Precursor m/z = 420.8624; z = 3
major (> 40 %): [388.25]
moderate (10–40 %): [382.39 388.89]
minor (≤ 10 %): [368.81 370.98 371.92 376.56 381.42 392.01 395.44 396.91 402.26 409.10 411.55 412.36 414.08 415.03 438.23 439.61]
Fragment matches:
- 388.25: p-H3PO4+++
Proposed sequence: RNSS(ph)PPPSPNK
Match probability: 25%
Other contenders: RNSSPPPS(ph)PNK (20%); RNS(ph)SPPPSPNK (10%)
The fragments leave the site open.
Observed mass: 1259.565 Da

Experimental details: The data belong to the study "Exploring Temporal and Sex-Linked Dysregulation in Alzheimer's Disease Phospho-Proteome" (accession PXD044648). The sample under study is from Mus musculus. Global hippocampal phosphoproteome profiling of the 5XFAD familial Alzheimer's disease mouse model versus wild-type mice across three ages (three, six and nine months) with equal numbers of males and females. These runs belong to the nine-month time point. Recorded for this sample: material: hippocampus; time: 9 months of age; extract: TiO2-enriched phosphopeptides. Protein cleavage by trypsin. Instrument: LTQ Orbitrap Elite; fragmentation: CID. Low-resolution MS/MS; allow 0.5 m/z on fragment masses.